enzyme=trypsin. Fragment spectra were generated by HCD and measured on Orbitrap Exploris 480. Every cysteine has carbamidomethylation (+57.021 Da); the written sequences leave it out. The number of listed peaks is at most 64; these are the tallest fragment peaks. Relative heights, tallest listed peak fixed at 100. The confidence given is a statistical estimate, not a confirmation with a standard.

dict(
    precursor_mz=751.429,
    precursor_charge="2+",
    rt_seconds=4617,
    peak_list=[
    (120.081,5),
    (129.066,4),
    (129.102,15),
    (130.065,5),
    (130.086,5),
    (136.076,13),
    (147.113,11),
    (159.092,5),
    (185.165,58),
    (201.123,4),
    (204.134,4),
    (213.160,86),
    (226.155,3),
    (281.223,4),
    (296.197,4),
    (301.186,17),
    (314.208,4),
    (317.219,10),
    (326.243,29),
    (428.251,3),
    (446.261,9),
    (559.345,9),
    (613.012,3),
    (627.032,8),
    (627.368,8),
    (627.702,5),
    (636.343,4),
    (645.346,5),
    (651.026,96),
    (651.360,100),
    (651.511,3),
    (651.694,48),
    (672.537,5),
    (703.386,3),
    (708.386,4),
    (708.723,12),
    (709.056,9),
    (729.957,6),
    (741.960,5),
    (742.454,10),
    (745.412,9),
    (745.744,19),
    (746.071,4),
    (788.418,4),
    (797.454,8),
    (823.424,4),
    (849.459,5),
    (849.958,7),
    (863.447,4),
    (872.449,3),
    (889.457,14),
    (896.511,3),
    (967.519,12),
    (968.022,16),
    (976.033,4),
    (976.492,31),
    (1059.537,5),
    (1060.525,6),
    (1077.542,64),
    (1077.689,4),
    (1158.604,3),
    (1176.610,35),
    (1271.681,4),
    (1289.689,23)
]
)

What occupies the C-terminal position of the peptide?
Lysine (K).

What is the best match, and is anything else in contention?
IVIVTSTNDLEGIK 99%

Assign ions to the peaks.
213.160 = b2; 1077.542 = y10; 185.165 = a2; 1176.610 = y11; 976.492 = y9; 326.243 = b3; 1289.689 = y12; 129.102 = y1-H2O; 889.457 = y8; 147.113 = y1; 317.219 = y3; 559.345 = y5; 446.261 = y4; 130.086 = y1-NH3; 645.346 = y12 2+; 1059.537 = y10-H2O; 201.123 = int VT; 296.197 = int IVT-H2O; 788.418 = y7; 636.343 = y12-H2O 2+; 314.208 = int IVT; 1271.681 = y12-H2O; 1158.604 = y11-H2O; 428.251 = y4-H2O

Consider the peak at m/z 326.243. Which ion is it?
Ion b3 is the peak at m/z 326.243: the first 3 residues (IVI), charge 1+.

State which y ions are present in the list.
y1, y3, y4, y5, y7, y8, y9, y10, y11 and y12.